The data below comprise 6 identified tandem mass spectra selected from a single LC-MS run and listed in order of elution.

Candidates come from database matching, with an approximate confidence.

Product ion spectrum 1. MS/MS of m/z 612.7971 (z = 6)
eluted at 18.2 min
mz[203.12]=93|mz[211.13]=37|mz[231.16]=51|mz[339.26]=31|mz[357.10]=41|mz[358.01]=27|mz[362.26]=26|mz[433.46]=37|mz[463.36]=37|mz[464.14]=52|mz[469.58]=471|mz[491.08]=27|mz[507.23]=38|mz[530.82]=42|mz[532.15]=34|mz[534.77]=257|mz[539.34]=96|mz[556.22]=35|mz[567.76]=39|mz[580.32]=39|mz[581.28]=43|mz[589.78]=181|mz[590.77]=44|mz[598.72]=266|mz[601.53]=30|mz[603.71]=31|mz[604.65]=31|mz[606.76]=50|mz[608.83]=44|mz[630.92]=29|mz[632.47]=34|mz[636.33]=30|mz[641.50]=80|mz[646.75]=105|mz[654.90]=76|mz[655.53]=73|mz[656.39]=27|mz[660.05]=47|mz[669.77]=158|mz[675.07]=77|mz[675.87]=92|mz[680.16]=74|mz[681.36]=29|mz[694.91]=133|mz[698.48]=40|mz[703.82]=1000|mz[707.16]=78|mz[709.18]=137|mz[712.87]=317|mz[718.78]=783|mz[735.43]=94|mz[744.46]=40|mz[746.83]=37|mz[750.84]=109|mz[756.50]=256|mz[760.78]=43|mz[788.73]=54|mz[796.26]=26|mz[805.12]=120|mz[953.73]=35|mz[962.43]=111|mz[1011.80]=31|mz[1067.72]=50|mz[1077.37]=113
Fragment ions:
362.26	y3
580.32	y5
534.77	y10 2+
598.72	y11 2+
703.82	y13 2+
231.16	b2
698.48	b6
1077.37	b18 2+
718.78	b18 3+
962.43	y9-H2O
203.12	a2
Proposed peptides:
* MVDSKHPEYDHEKPDQSEIPLQSGTNKFASQK selected as M+1 (confidence 90%)
Calculated monoisotopic mass: 3669.7369 Da
Share of listed intensity explained: 41%
Bonds covered: 8 of 31

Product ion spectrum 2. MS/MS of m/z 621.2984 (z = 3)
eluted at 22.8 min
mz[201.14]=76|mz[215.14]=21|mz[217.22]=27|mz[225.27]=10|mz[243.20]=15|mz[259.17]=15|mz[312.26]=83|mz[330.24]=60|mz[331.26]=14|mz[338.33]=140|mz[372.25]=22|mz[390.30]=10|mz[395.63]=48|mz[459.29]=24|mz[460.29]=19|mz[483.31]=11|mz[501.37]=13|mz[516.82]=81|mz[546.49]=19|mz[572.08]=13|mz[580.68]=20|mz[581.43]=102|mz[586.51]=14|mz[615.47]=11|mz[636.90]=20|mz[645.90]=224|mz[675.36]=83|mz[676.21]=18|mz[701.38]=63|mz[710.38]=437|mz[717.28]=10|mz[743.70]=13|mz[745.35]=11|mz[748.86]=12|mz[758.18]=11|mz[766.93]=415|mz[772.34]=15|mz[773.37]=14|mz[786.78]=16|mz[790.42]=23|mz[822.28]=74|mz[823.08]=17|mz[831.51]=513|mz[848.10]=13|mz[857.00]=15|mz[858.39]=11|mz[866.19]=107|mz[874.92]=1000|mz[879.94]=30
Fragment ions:
675.36	y5
338.33	y5 2+
790.42	y6
516.82	y8 2+
581.43	y9 2+
645.90	y10 2+
710.38	y11 2+
766.93	y12 2+
831.51	y13 2+
874.92	y14 2+
201.14	b2
330.24	b3
701.38	b6
372.25	y3-H2O
636.90	y10-H2O 2+
866.19	y14-H2O 2+
312.26	b3-H2O
676.21	y5 M+1
Proposed peptides:
* ISELEEELEN(deam)ERQSR (confidence 99%)
Calculated monoisotopic mass: 1860.8701 Da
Share of listed intensity explained: 86%
Bonds covered: 9 of 14

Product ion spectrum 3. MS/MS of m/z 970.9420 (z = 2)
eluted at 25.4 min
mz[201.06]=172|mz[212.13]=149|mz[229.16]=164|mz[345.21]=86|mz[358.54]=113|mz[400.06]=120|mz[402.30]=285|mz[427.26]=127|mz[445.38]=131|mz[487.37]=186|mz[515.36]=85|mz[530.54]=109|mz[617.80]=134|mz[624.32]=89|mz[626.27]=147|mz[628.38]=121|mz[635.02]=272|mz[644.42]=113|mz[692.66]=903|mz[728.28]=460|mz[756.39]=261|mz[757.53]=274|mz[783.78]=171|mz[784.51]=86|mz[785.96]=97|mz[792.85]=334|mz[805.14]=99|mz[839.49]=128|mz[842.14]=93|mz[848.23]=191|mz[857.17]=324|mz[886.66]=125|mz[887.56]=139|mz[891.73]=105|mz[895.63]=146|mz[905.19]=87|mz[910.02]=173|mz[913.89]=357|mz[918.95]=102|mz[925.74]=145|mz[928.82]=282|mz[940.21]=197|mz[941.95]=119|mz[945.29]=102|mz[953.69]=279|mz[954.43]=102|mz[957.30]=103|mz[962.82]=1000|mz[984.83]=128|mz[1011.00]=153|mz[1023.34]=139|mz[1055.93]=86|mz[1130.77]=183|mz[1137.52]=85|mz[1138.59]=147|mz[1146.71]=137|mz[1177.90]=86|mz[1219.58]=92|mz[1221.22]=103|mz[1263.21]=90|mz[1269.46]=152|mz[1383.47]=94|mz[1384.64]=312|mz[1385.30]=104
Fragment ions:
345.21	y3
402.30	y4
515.36	y5
757.53	y7
886.66	y8
1138.59	y10
692.66	y12 2+
728.28	y13 2+
792.85	y14 2+
857.17	y15 2+
913.89	y16 2+
229.16	b2
487.37	b4
644.42	a6
962.82	parent-NH3 2+
Proposed peptides:
* DLEEANMN(deam)HENQLGGLR (confidence 85%)
* DLEEAN(deam)MNHENQLGGLR (confidence 10%)
Calculated monoisotopic mass: 1939.8694 Da
Share of listed intensity explained: 41%
Bonds covered: 11 of 16

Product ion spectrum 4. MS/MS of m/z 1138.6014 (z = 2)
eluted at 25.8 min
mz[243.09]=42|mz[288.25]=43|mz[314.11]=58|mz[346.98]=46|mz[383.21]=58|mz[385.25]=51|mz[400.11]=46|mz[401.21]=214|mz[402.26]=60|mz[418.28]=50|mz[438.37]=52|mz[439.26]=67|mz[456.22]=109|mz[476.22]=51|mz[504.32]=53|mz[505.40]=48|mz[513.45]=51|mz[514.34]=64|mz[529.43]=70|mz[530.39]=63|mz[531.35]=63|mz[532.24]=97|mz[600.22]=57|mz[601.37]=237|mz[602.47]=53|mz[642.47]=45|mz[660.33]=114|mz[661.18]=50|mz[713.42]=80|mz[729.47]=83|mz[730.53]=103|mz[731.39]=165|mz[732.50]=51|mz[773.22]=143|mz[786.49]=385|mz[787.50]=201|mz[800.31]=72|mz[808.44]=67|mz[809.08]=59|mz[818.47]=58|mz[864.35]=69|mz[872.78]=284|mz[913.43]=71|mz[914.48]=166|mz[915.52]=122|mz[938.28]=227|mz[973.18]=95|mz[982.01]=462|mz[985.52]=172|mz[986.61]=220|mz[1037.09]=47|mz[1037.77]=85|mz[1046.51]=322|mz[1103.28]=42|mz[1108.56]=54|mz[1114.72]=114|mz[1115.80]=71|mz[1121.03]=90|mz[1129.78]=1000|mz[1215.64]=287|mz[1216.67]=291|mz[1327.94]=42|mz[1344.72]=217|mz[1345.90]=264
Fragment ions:
288.25	y2
601.37	y5
729.47	y6
786.49	y7
985.52	y9
1114.72	y10
1215.64	y11
1344.72	y12
773.22	y14 2+
808.44	y15 2+
872.78	y16 2+
982.01	y18 2+
1046.51	y19 2+
314.11	b3
532.24	b5
660.33	b6
731.39	b7
818.47	b8
383.21	b4-H2O
514.34	b5-H2O
713.42	b7-H2O
800.31	b8-H2O
913.43	b9-H2O
504.32	a5
401.21	b4 or y3
914.48	y8 or b9-NH3
938.28	y17 2+ or b18 2+
602.47	y5 M+1
661.18	b6 M+1
732.50	b7 M+1
787.50	y7 M+1
1115.80	y10 M+1
Proposed peptides:
* ALESMQASLETEAKGKAELLR selected as M+1 (confidence 99%)
Calculated monoisotopic mass: 2274.1889 Da
Share of listed intensity explained: 57%
Bonds covered: 14 of 20

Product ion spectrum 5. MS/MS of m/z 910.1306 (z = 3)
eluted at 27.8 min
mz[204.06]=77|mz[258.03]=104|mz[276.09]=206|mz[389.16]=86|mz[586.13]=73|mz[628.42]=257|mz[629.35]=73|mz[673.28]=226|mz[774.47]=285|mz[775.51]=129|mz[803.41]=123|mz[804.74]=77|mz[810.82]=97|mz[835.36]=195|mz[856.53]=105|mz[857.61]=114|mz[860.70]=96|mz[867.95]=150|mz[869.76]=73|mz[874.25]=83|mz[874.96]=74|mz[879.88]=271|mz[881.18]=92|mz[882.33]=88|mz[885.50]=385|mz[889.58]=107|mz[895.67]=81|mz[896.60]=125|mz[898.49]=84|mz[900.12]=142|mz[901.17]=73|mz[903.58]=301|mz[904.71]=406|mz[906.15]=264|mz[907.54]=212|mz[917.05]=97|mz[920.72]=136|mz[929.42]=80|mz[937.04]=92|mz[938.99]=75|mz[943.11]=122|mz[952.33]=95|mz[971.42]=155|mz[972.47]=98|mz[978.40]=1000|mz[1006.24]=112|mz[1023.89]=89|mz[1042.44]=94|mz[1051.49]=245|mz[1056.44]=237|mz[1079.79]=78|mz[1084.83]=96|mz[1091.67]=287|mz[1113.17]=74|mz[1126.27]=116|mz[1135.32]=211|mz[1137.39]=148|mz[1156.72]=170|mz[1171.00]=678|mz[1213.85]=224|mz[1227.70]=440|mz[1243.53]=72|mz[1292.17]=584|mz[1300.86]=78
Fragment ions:
276.09	y2
389.16	y3
774.47	y8
889.58	y9
673.28	y13 2+
879.88	y17 2+
937.04	y18 2+
1051.49	y20 2+
1137.39	y22 2+
1243.53	y24 2+
628.42	b6
856.53	b8
971.42	b9
586.13	b11 2+
920.72	b17 2+
978.40	b18 2+
1056.44	b20 2+
1091.67	b21 2+
1135.32	b22 2+
1171.00	b23 2+
1126.27	b22-H2O 2+
629.35	b6 M+1
775.51	y8 M+1
972.47	b9 M+1
Proposed peptides:
* SRLVGDLDDAQVDVERAN(deam)GVASALEK (confidence 85%)
* something unlisted (confidence 15%)
Calculated monoisotopic mass: 2727.3675 Da
Share of listed intensity explained: 47%
Bonds covered: 14 of 25

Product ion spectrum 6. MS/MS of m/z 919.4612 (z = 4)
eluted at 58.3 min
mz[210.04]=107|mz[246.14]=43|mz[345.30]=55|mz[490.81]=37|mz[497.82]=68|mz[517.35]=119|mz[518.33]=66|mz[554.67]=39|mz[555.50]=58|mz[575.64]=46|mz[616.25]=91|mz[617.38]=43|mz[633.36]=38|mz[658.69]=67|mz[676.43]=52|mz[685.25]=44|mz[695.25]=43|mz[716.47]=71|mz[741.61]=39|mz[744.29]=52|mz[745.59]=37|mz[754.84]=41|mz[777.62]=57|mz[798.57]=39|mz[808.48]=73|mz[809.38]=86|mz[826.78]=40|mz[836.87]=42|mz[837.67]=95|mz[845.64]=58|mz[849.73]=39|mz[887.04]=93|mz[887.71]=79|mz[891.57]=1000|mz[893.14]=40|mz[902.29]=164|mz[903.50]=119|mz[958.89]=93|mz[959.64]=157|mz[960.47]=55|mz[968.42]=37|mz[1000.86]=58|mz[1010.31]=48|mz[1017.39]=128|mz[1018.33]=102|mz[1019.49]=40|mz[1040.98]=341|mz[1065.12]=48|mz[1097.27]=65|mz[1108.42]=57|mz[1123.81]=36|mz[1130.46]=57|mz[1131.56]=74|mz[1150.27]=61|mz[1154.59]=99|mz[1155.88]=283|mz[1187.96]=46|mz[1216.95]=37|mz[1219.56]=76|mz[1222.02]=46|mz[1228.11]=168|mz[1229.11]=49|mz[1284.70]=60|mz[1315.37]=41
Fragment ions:
246.14	y2
345.30	y3
517.35	y5
616.25	y6
744.29	y7
902.29	y9
1017.39	y10
1130.46	y11
836.87	y16 2+
958.89	y18 2+
1040.98	y19 2+
695.25	b7
808.48	b8
887.04	b23 3+
617.38	y6 M+1
1018.33	y10 M+1
Proposed peptides:
* APPSQDVLK(carb)EIFNLYDEELDGKIDGTQVGDVAR (confidence 85%)
* something unlisted (confidence 15%)
Calculated monoisotopic mass: 3673.8111 Da
Share of listed intensity explained: 27%
Bonds covered: 13 of 32

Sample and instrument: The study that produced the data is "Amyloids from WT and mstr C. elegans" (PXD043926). Taxon: Caenorhabditis elegans. Conditions of this sample: strain: N2; genotype: wild type; material: whole worms; time: young adult; extract: amyloid enrichment (water-recovered, NaCl-precipitated insoluble fraction). Enzyme: trypsin. Recorded with HCD fragmentation (instrument: Orbitrap Fusion Lumos). Fragments were measured at unit resolution, so match them within 0.5 m/z.